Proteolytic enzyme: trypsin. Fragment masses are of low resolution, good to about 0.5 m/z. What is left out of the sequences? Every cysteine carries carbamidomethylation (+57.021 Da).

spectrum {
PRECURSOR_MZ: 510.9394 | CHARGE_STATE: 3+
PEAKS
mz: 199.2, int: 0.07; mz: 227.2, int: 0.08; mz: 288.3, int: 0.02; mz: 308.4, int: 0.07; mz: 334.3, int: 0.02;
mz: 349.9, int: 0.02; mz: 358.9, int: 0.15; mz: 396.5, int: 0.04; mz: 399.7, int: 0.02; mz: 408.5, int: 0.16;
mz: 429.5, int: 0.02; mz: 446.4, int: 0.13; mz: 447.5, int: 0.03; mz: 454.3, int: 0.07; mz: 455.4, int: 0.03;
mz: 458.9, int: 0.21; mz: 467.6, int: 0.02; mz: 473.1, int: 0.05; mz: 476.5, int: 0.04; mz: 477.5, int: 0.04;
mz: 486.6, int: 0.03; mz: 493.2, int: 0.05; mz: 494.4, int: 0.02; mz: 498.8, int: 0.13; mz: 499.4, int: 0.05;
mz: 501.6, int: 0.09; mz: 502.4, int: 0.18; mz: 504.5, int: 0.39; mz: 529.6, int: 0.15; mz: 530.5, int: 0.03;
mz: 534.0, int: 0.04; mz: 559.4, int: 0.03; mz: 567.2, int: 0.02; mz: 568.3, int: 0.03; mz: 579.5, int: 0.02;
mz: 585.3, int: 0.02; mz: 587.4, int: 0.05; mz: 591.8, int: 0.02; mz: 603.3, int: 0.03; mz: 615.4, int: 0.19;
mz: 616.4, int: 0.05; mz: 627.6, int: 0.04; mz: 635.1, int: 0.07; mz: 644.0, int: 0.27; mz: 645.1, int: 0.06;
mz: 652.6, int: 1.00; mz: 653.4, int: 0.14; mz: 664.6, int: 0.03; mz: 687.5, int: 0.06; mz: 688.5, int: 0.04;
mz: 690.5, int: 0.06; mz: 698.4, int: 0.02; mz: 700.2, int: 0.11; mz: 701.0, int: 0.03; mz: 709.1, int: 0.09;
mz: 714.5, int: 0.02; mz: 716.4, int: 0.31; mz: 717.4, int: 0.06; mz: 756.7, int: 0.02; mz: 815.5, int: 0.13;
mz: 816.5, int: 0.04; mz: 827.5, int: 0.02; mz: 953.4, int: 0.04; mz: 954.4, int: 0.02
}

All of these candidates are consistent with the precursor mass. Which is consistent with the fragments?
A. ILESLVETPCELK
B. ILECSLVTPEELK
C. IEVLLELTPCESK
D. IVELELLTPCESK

It's B: ILECSLVTPEELK. Totals of matched b and y ions: 3 for A, 10 for B, 4 for C and 2 for D.

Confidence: 0.98
Marked peaks: y5 at 615.4; y11 2+ at 652.6; b2 at 227.2; b5 at 603.3; b8 2+ at 458.9; y11-H2O 2+ at 644.0; b5-H2O at 585.3; y6 2+ or b6 2+ at 358.9; y7 2+ or b7 2+ at 408.5; y6 or b6 at 716.4; y7 or b7 at 815.5; y5 isotope at 616.4